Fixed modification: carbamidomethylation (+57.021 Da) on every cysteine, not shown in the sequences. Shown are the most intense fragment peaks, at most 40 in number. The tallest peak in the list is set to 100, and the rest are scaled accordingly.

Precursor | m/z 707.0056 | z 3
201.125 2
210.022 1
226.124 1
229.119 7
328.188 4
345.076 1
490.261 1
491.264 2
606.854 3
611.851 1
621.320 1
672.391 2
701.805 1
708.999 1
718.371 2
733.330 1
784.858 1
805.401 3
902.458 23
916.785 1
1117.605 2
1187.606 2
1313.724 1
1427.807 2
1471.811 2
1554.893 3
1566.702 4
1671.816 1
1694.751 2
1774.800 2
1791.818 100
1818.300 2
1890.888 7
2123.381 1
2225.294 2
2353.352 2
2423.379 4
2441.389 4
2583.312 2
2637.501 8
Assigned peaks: y12++ (733.33); y13 (1566.70); y14 (1694.75); y15 (1791.82); y16 (1890.89); b2 (229.12); b3 (328.19); y15-NH3 (1774.80); a2 (201.13)
Candidates, best first:
  DLVPQTEFSGSHWFQNAR	fairly confident
Mods: none | Molecular formula: C95H135N27O29 | Mass error: +1.4 ppm | Explained intensity: 60% | From protein: Uncharacterized protein YDR514C (YDR514C, Q04408) | Residues: 458-475 | Protein's organism: Saccharomyces cerevisiae

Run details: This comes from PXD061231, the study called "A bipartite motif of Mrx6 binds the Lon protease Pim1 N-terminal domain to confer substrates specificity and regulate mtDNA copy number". Sample from Saccharomyces cerevisiae. Sample conditions: material: mitochondria. Protein cleavage by trypsin. Analysis was carried out on impact II. The software merged each recognised isotope cluster into one peak at charge 1.